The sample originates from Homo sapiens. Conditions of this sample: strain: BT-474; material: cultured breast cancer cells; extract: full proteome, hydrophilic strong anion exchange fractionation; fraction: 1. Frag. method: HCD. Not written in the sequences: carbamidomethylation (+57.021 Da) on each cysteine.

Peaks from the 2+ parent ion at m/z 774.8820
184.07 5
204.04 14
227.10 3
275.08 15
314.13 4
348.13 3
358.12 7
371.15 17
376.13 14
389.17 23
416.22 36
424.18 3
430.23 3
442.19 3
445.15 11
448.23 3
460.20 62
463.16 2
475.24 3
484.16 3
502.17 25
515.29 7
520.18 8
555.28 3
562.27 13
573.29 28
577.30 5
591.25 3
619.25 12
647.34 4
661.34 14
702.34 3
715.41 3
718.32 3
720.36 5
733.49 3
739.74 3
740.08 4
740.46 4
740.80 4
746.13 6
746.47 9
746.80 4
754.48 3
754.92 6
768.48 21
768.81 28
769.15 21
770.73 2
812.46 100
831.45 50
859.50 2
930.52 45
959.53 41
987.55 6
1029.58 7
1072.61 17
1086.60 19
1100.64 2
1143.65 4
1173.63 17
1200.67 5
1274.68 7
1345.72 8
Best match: (+43.01)-CATSGVVGLVNCLR
Certainty: 99%
Lower-ranked matches: none
Mods: carbamylation on the N-terminus
Formula: C62H109N21O21S2
Precursor error: -3.5 ppm
Bonds covered: 10 of 13
Protein match: Fatty acid synthase (FASN, P49327)
Residues: 1448-1461
Organism: Homo sapiens
Residues the ladder does not order: G8-L9, C12-R14
Marked peaks: 204.04 = b(1); 275.08 = b(2); 348.13 = a(3); 358.12 = b(3)-H2O; 376.13 = b(3); 416.22 = y(7)(2+); 445.15 = b(4)-H2O; 448.23 = y(3); 463.16 = b(4); 502.17 = b(5)-H2O; 520.18 = b(5); 562.27 = y(4); 591.25 = a(6); 619.25 = b(6); 661.34 = y(5); 718.32 = b(7); 831.45 = y(7); 930.52 = y(8); 1029.58 = y(9); 1086.60 = y(10); 1173.63 = y(11); 1274.68 = y(12); 1345.72 = y(13)